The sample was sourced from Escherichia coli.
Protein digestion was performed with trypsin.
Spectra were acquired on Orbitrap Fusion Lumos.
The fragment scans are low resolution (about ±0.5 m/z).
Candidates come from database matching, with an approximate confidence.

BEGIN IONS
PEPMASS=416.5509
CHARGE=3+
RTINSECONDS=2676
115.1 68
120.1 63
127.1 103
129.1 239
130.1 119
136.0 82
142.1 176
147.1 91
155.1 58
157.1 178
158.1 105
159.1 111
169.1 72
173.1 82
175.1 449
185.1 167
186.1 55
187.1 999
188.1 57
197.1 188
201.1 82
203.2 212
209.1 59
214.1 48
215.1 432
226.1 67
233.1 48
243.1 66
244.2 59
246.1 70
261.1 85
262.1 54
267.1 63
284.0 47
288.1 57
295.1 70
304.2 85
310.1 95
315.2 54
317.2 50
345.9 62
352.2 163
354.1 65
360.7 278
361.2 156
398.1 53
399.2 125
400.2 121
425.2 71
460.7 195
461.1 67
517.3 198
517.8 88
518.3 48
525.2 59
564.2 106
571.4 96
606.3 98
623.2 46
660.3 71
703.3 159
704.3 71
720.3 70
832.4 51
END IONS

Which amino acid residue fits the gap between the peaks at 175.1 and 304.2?
Gap of 129.1 observed, consistent with residue mass 129.0 for glutamate (E).

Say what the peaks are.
{"a2": 187.1, "y1": 175.1, "b2": 215.1, "y5^2": 360.7, "y8^2": 517.3, "y7^2": 460.7, "b2-H2O": 197.1, "y1-H2O": 157.1, "b4": 399.2, "y4-NH3": 606.3, "b3-H2O": 310.1, "y2": 304.2, "immonium Y": 136.0, "y6^2": 425.2, "y5": 720.3, "y4": 623.2}

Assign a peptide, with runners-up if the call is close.
DVIAEPYRER
Conf.: almost certain, 99%